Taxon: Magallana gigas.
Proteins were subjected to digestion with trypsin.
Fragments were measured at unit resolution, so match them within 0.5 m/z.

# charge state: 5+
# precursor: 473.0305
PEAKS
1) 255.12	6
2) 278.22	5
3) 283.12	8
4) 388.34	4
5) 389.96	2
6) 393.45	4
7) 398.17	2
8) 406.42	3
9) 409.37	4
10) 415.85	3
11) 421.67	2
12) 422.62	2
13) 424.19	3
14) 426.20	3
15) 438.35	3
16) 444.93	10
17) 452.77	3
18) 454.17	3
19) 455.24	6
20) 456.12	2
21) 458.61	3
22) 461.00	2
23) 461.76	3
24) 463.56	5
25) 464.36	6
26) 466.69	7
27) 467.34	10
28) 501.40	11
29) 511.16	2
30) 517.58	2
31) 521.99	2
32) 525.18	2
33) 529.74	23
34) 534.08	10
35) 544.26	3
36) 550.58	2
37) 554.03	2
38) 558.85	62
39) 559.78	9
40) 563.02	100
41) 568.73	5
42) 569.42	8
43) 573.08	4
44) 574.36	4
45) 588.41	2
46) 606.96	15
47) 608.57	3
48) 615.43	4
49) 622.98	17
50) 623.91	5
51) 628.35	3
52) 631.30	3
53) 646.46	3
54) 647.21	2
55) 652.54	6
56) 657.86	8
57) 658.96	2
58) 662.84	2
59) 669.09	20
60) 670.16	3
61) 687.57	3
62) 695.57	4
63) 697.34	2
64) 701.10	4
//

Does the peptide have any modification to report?
No.

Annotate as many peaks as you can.
y2 +MK 278.22
y15+++ 606.96
y17+++ +SV 669.09
b5 544.26
b11++ 622.98
y14-H2O+++ 563.02
y11+++ or b4 444.93

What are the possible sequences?
IDESVLHHVDVQNPHSFEMK (confidence 98%)

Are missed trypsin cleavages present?
No missed cleavages.

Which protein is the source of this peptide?
EF-hand domain-containing protein (A0A8W8N8A7), residues 120 to 139 (shared; other genes: 2).